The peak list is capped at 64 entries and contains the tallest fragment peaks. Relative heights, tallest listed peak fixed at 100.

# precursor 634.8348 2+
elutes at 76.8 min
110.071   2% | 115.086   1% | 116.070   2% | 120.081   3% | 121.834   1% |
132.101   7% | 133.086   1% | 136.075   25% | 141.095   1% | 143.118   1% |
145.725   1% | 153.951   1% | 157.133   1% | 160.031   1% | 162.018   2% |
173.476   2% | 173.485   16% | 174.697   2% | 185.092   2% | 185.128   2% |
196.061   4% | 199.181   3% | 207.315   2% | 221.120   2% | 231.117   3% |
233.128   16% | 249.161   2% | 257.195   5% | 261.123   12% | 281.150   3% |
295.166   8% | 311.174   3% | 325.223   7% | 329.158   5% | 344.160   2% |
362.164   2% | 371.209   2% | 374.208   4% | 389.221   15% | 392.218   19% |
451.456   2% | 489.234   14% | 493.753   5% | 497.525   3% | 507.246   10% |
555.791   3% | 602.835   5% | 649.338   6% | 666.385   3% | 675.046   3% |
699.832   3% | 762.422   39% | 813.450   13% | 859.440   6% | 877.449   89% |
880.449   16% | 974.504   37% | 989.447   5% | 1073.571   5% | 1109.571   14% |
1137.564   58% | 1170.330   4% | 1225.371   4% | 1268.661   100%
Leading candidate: KLM(ox)PYLDPYI
Estimated probability: 0.99
Also possible: none close
Modified residues: oxidation on M3
Chemical formula: C61H93N11O16S
Intensity explained: 82%
Protein: Phosphoinositide 3-kinase regulatory subunit 4 (PIK3R4, Q99570)
Residues: 694-703
Species: Homo sapiens
Observed mass: 1267.655 Da
Residues the ladder does not order: K1-M3, P4-Y5
Peak assignments:
m/z 132.101: y1
m/z 136.075: imm Y
m/z 233.128: int PY-CO
m/z 261.123: int PY
m/z 295.166: y2
m/z 325.223: b3-CH4SO
m/z 371.209: b3-H2O
m/z 374.208: y3-H2O
m/z 389.221: b3
m/z 392.218: y3
m/z 489.234: y4-H2O
m/z 507.246: y4
m/z 602.835: parent-CH4SO²⁺
m/z 649.338: b5
m/z 762.422: b6
m/z 813.450: b7-CH4SO
m/z 859.440: b7-H2O
m/z 877.449: b7
m/z 880.449: y7
m/z 974.504: b8
m/z 1073.571: b9-CH4SO
m/z 1109.571: a9
m/z 1137.564: b9
m/z 1268.661: parent

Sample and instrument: The sample originates from Homo sapiens. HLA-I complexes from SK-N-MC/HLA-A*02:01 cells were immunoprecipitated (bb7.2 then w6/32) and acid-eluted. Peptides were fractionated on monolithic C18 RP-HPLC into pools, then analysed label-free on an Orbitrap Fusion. Experimental condition: run type: fraction series; strain: SK-N-MC expressing HLA-A*02:01; material: cells; health: Ewing sarcoma; treatment: untreated; extract: HLA class I peptides (bb7.2 immunoprecipitation); fraction: 4. Proteolytic digestion was not part of the sample preparation. MS used: Orbitrap Fusion.